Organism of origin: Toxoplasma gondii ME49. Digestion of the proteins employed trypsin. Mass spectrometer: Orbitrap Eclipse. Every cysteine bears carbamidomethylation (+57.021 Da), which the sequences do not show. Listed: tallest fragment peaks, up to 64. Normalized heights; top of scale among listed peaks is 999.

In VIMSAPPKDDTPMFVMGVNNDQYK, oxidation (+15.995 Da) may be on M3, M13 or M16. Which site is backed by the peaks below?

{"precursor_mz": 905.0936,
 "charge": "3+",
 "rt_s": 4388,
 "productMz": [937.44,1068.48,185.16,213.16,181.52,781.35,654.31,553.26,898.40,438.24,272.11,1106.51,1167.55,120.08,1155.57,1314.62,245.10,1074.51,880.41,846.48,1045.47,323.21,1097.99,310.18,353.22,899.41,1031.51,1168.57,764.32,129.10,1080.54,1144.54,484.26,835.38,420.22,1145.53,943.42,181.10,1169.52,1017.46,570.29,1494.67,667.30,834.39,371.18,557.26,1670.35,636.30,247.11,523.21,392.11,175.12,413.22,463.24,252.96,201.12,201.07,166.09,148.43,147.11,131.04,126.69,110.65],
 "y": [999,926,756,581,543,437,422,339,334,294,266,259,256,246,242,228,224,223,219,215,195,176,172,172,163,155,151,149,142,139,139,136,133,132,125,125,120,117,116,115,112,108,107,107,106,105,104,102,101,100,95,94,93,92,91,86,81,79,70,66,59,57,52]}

So it is M13: VIMSAPPKDDTPM[+15.9949]FVMGVNNDQYK. With the modification on M13 there is a fit to y9 at 1068.48, y10 at 1167.55 and y11 at 1314.62; with it on M16 there is not. The modification must be on M13, not on M3, to fit y19 2+ at 1106.51 and b11 at 1155.57.

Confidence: 99%
Assignments:
m/z 147.11: y1
m/z 310.18: y2
m/z 438.24: y3
m/z 553.26: y4
m/z 667.30: y5
m/z 781.35: y6
m/z 880.41: y7
m/z 937.44: y8
m/z 1068.48: y9
m/z 1167.55: y10
m/z 1314.62: y11
m/z 1106.51: y19 2+
m/z 213.16: b2
m/z 1155.57: b11
m/z 129.10: y1-H2O
m/z 420.22: y3-H2O
m/z 764.32: y6-NH3
m/z 1074.51: y19-CH4SO 2+
m/z 1097.99: y19-NH3 2+
m/z 413.22: b4-H2O
m/z 484.26: b5-H2O
m/z 185.16: a2
m/z 899.41: precursor-NH3 3+
m/z 245.10: internal PM[+15.9949]
m/z 323.21: internal PPK
m/z 557.26: internal PKDDT
m/z 654.31: internal PPKDDT
m/z 120.08: Imm-F